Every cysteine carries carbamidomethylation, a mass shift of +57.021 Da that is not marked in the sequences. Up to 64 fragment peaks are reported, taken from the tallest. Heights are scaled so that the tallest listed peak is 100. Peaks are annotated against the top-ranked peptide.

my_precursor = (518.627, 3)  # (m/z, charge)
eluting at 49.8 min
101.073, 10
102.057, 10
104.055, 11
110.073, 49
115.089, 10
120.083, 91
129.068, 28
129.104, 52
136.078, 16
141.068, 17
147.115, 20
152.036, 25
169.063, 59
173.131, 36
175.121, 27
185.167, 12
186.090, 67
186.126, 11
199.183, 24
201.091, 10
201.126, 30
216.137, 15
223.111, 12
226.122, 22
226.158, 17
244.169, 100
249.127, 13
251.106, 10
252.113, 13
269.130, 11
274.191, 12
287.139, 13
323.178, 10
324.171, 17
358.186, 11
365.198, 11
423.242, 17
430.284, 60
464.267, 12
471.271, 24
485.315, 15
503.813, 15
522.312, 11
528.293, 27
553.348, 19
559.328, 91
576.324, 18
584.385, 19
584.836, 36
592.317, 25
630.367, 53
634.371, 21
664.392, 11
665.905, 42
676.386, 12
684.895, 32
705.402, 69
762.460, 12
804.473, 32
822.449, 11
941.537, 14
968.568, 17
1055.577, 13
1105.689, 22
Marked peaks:
m/z 147.115: y1 +K
m/z 244.169: y2 +P
m/z 592.317: y5 +SNF
m/z 705.402: y6 +L
m/z 804.473: y7 +V
m/z 941.537: y8 +H
m/z 471.271: y8^2+
m/z 1055.577: y9 +N
m/z 528.293: y9^2+
m/z 584.836: y10^2+ +I
m/z 634.371: y11^2+ +V
m/z 684.895: y12^2+ +T
m/z 186.090: b2 +GQ
m/z 287.139: b3 +T
m/z 129.104: y1-18
m/z 226.158: y2-18
m/z 576.324: y10-17^2+
m/z 676.386: y12-17^2+
m/z 169.063: b2-17
m/z 269.130: b3-18
m/z 173.131: internal TV-28
m/z 201.126: internal TV
m/z 252.113: internal NH
m/z 365.198: internal INH
m/z 464.267: internal VINH
m/z 101.073: imm(Q)
m/z 110.073: imm(H)
m/z 120.083: imm(F)
Proposed sequence: GQTVINHVLSNFPK
Estimated probability: 99%
Also possible: nothing close
Modified residues: none
Elemental formula: C70H112N20O20
Calculated mass: 1552.8362 Da
Bond coverage: 10 of 13
Protein: Peptidyl-tRNA hydrolase (pth, A0AAW8R8D8)
Position in protein: 139-152
Likely also present: SKLGVVVVSHVPQIAEGVVR (4+), giving y1 175.121, b2 216.137, y2 274.191, y4 430.284, b5 485.315, y5 559.328, b6 584.385, y6 630.367, y9 968.568, b11 1105.689

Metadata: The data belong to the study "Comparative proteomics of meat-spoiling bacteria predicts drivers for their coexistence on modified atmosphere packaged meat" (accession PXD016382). Conditions of this sample: material: bacterial cells; medium: meat simulation medium; time: exponential growth phase. Protein digestion was performed with trypsin. Recorded with HCD fragmentation (instrument: Q Exactive HF-X).